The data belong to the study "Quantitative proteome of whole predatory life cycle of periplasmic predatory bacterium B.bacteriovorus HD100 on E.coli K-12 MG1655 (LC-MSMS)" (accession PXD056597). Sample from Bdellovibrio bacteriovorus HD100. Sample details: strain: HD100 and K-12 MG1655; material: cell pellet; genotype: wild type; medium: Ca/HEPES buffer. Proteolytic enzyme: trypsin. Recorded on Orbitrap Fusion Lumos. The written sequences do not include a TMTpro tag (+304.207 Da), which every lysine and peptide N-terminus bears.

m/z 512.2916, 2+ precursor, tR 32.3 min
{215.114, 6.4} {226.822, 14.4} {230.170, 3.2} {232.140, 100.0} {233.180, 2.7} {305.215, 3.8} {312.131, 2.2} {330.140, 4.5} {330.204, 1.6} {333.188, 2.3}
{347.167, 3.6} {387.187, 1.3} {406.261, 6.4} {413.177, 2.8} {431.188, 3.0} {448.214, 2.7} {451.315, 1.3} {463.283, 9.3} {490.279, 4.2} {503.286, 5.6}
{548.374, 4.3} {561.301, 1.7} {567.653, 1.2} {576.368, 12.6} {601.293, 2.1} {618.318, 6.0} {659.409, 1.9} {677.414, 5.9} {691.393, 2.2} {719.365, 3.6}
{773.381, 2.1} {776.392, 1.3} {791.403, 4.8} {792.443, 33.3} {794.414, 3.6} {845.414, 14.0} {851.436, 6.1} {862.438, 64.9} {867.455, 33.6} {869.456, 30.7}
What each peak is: 232.140: y2 +GR | 347.167: y3 +D | 448.214: y4 +T | 561.301: y5 +I | 618.318: y6 +G | 406.261: b1 +T | 463.283: b2 +G | 576.368: b3 +I | 677.414: b4 +T | 792.443: b5 +D | 215.114: y2-NH3 | 330.140: y3-NH3 | 431.188: y4-NH3 | 601.293: y6-NH3 | 659.409: b4-H2O | 548.374: a3 | 503.286: p-H2O^2+ | 387.187: internal-GITD | 305.215: tag ion
Rank 1: TGITDGR, probability 99%
Molecular formula: C36[13C]7H75N11[15N]2O15
Calculated monoisotopic mass: 1022.5681 Da
Share of listed intensity explained: 51%
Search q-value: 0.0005
Measured neutral mass: 1022.569 Da